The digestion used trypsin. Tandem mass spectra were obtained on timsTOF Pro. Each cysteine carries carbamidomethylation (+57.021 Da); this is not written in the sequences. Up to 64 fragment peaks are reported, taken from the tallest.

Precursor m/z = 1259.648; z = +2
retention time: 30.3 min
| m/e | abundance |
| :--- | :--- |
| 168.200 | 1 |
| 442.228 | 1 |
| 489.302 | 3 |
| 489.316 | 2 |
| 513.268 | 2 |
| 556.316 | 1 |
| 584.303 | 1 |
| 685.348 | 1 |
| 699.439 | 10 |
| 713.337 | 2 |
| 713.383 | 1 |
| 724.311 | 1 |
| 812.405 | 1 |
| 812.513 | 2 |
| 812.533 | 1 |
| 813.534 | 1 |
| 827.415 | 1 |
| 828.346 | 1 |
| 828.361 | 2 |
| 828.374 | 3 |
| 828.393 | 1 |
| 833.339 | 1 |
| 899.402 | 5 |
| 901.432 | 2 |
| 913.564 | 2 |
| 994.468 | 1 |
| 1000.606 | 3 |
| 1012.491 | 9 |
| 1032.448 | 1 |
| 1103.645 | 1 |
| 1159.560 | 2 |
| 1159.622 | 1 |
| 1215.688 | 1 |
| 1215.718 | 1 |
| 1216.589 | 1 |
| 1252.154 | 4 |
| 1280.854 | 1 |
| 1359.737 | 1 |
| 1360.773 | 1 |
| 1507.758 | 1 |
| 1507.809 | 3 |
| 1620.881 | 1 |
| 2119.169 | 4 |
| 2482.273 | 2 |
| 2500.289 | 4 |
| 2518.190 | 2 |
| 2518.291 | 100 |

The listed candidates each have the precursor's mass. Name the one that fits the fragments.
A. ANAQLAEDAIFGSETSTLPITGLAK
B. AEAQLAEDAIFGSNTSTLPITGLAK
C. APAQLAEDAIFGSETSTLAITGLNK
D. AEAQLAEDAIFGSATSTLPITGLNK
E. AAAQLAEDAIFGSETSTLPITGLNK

Option: B; peptide: AEAQLAEDAIFGSNTSTLPITGLAK.

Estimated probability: 0.99
Explained peaks: int(EAQL) at 442.228 | y5 at 489.302 | b5 at 513.268 | b6 at 584.303 | a7 at 685.348 | y7 at 699.439 | b7 at 713.337 | y8 at 812.533 | b8 at 828.374 | b9 at 899.402 | y9 at 913.564 | b10-H2O at 994.468 | y10 at 1000.606 | b10 at 1012.491 | b11 at 1159.560 | y23²⁺ at 1159.622 | y12 at 1215.688 | b12 at 1216.589 | y14 at 1359.737 | y21 at 2119.169 | prec at 2518.291